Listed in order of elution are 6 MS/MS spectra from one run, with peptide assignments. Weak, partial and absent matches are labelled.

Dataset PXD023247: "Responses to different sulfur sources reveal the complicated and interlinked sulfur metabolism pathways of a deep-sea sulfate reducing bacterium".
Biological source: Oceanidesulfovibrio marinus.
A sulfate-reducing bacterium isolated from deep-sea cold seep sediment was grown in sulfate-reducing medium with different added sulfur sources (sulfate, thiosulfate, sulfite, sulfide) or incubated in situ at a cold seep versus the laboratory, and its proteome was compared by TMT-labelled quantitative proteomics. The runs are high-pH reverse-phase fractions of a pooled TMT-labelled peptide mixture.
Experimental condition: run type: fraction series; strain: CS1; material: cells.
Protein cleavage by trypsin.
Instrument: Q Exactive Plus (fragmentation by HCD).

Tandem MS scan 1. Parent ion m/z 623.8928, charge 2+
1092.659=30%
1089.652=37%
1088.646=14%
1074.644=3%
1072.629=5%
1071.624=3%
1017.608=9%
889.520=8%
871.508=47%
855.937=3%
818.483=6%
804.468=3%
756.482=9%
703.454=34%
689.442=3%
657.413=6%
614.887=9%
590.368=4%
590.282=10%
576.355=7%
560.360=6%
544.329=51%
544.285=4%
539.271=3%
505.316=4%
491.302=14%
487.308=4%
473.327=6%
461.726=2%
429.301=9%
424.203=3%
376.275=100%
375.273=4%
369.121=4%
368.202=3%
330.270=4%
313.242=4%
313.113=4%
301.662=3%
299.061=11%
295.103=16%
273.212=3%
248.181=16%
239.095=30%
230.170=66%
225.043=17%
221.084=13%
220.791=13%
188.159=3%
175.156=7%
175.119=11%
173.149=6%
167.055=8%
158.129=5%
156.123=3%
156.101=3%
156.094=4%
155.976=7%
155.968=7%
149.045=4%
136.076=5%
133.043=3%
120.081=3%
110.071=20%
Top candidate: K[TMT6plex]ADLVDK[TMT6plex]
Est. probability: 0.50
Not ruled out: [TMT6plex]-KADLVDK[TMT6plex] (0.40)
Assigned peaks for the first candidate:
m/z 376.275: y(1)
m/z 230.170: cleaved tag
m/z 544.329: b(3)
m/z 871.508: b(6)
m/z 703.454: y(4)
m/z 491.302: y(2)
m/z 614.887: precursor-H2O(2+)
m/z 429.301: b(2)
m/z 756.482: b(5)
m/z 889.520: y(6)
m/z 657.413: b(4)
m/z 818.483: y(5)
m/z 590.368: y(3)
m/z 330.270: a(1)

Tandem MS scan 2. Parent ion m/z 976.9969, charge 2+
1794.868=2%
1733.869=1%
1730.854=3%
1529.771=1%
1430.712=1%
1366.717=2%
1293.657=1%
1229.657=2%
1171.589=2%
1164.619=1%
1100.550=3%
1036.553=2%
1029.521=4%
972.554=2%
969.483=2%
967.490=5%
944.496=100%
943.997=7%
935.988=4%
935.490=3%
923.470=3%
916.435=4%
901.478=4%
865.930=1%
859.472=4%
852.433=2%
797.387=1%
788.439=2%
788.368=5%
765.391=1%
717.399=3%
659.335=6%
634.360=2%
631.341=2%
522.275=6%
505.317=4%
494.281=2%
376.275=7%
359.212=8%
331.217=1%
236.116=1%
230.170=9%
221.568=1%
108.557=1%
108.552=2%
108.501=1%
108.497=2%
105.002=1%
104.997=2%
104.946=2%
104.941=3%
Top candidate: [TMT6plex]-EYHEQLAAM[Oxidation]EEK[TMT6plex] isolated at M+1
Est. probability: 0.99
Not ruled out: n/a
Assigned peaks:
m/z 944.496: precursor-CH4SO(2+)
m/z 230.170: cleaved tag
m/z 359.212: b(1)
m/z 376.275: y(1)
m/z 522.275: b(2)
m/z 659.335: b(3)
m/z 967.490: precursor-H2O(2+)
m/z 916.435: b(5)
m/z 505.317: y(2)
m/z 1029.521: b(6)
m/z 859.472: y(6)-CH4SO
m/z 1100.550: b(7)
m/z 923.470: y(6)
m/z 717.399: y(4)-CH4SO
m/z 631.341: a(3)
m/z 1171.589: b(8)
m/z 634.360: y(3)
m/z 852.433: y(5)
m/z 1229.657: y(9)-CH4SO
m/z 788.439: y(5)-CH4SO
m/z 1366.717: y(10)-CH4SO
m/z 1036.553: y(7)
m/z 972.554: y(7)-CH4SO
m/z 494.281: a(2)
m/z 1293.657: y(9)
m/z 1164.619: y(8)
m/z 1529.771: y(11)-CH4SO
m/z 797.387: y(11)(2+)
m/z 1430.712: y(10)
m/z 331.217: a(1)
m/z 765.391: y(11)-CH4SO(2+)

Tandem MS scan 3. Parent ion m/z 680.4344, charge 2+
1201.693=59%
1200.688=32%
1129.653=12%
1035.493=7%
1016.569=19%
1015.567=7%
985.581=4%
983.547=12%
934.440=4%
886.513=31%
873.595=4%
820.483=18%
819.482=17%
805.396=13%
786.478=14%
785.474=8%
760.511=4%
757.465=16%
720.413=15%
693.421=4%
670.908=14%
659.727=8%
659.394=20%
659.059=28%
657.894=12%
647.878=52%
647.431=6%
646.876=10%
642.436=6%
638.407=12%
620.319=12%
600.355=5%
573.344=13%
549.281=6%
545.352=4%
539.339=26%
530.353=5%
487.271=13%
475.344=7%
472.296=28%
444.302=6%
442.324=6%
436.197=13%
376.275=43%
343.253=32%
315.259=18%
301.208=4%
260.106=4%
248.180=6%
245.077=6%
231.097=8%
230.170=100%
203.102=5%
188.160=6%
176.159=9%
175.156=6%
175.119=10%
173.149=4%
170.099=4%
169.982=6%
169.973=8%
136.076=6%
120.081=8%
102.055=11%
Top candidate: [TMT6plex]-AADLLTAVK[TMT6plex]
Est. probability: 0.85
Not ruled out: n/a
Assigned peaks:
m/z 230.170: cleaved tag
m/z 376.275: y(1)
m/z 487.271: b(3)
m/z 475.344: y(2)
m/z 647.431: y(4)
m/z 600.355: b(4)
m/z 301.208: b(1)
m/z 760.511: y(5)
m/z 873.595: y(6)

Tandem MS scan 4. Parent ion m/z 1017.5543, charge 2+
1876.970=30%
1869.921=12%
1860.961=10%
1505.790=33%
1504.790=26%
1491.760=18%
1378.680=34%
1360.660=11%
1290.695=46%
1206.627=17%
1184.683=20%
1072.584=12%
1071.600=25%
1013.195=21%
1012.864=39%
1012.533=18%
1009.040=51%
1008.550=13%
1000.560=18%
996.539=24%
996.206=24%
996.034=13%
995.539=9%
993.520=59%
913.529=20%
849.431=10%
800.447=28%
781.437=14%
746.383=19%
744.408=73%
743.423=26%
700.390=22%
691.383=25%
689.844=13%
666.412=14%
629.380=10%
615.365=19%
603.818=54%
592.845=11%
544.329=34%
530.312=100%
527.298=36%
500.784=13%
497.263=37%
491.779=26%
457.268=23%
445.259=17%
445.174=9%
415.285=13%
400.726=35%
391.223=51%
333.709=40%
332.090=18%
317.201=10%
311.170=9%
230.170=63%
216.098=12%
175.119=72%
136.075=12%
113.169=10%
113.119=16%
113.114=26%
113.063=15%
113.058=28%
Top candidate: K[TMT6plex]GDVDTLNIFNNWIR
Est. probability: 0.60
Not ruled out: [TMT6plex]-KGDVDTLNIFNNWIR (0.20)
Assigned peaks for the first candidate:
m/z 530.312: b(3)
m/z 744.408: b(5)
m/z 175.119: y(1)
m/z 230.170: cleaved tag
m/z 1009.040: precursor-NH3(2+)
m/z 1290.695: y(10)
m/z 1505.790: y(12) M+1
m/z 1504.790: y(12)
m/z 415.285: b(2)
m/z 1008.550: precursor-H2O(2+)
m/z 1072.584: b(8)
m/z 849.431: y(6)
m/z 629.380: b(4)

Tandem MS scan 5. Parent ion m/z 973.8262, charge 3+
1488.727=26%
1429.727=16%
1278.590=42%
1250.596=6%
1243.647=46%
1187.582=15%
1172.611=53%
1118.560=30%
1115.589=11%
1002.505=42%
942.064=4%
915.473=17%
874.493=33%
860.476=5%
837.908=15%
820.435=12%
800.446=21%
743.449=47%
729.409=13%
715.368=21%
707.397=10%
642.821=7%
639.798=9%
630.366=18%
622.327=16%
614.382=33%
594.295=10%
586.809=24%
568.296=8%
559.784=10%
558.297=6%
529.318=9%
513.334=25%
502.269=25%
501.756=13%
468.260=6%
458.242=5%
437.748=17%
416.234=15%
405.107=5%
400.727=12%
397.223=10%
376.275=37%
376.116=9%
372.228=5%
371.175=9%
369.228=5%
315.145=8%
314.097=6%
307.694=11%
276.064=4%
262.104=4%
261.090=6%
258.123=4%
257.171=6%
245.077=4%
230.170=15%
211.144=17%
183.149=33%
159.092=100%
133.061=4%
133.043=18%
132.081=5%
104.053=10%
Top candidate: [TMT6plex]-ADLTLMEDC[Carbamidomethyl]PLWAGLSDADTHK[TMT6plex] isolated at M+2
Est. probability: 0.99
Not ruled out: n/a
Assigned peaks:
m/z 159.092: immonium W
m/z 1172.611: y(9)
m/z 743.449: b(5)
m/z 1243.647: y(10)
m/z 1278.590: b(9)
m/z 1002.505: y(7)
m/z 376.275: y(1)
m/z 874.493: b(6)
m/z 614.382: y(3)
m/z 183.149: int PL-CO
m/z 1118.560: b(8)
m/z 1488.727: b(11)
m/z 513.334: y(2)
m/z 586.809: y(9)(2+)
m/z 800.446: y(5)
m/z 715.368: y(11)(2+)
m/z 630.366: b(4)
m/z 133.043: immonium C(cam)
m/z 915.473: y(6)
m/z 211.144: int PL
m/z 622.327: y(10)(2+)
m/z 1429.727: y(11)
m/z 230.170: cleaved tag
m/z 416.234: b(2)
m/z 729.409: y(4)
m/z 501.756: y(7)(2+)
m/z 820.435: y(13)(2+)
m/z 400.727: y(5)(2+)
m/z 1115.589: y(8)
m/z 307.694: y(3)(2+)
m/z 104.053: immonium M
m/z 397.223: int PLW
m/z 529.318: b(3)
m/z 371.175: int C[Carbamidomethyl]PL
m/z 376.116: int MED
m/z 315.145: int WAG
m/z 261.090: int ME
m/z 558.297: y(8)(2+)
m/z 257.171: y(2)(2+)
m/z 468.260: int PLWA
m/z 1250.596: a(9)
m/z 405.107: int EDC[Carbamidomethyl]
m/z 458.242: y(6)(2+)
m/z 276.064: int DC[Carbamidomethyl]
m/z 258.123: int WA
m/z 245.077: int ED

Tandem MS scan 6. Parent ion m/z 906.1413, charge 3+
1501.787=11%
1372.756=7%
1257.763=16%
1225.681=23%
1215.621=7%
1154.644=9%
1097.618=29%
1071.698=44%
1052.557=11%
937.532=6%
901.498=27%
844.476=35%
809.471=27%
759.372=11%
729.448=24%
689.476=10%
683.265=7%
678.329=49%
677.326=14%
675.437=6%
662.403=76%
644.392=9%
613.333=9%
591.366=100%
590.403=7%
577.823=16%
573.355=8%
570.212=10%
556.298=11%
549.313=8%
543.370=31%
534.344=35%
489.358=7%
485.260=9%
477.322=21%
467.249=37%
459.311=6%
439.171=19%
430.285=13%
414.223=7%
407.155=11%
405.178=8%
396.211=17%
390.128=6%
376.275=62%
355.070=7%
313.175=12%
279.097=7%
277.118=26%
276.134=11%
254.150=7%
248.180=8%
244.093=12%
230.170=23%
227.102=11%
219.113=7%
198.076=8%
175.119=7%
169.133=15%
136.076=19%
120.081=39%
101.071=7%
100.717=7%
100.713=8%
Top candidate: [TMT6plex]-TVLWN[Deamidated]GPVGAFEYDQFAGGTK[TMT6plex]
Est. probability: 0.99
Not ruled out: n/a
Assigned peaks:
m/z 591.366: y(4)
m/z 662.403: y(5)
m/z 376.275: y(1)
m/z 120.081: immonium F
m/z 534.344: y(3)
m/z 844.476: b(5)
m/z 543.370: b(3)
m/z 1097.618: b(8)
m/z 809.471: y(6)
m/z 901.498: b(6)
m/z 277.118: int FE
m/z 729.448: b(4)
m/z 1225.681: b(10)
m/z 230.170: cleaved tag
m/z 477.322: y(2)
m/z 136.076: immonium Y
m/z 430.285: b(2)
m/z 244.093: int DQ
m/z 1501.787: b(12)
m/z 1052.557: y(8)
m/z 407.155: int YDQ
m/z 276.134: int QF
m/z 1154.644: b(9)
m/z 644.392: y(5)-H2O
m/z 573.355: y(4)-H2O
m/z 405.178: int GAFE
m/z 279.097: int YD
m/z 1372.756: b(11)
m/z 101.071: immonium Q
m/z 254.150: int GPV
m/z 219.113: int AF
m/z 1215.621: y(9)
m/z 937.532: y(7)
m/z 459.311: y(2)-H2O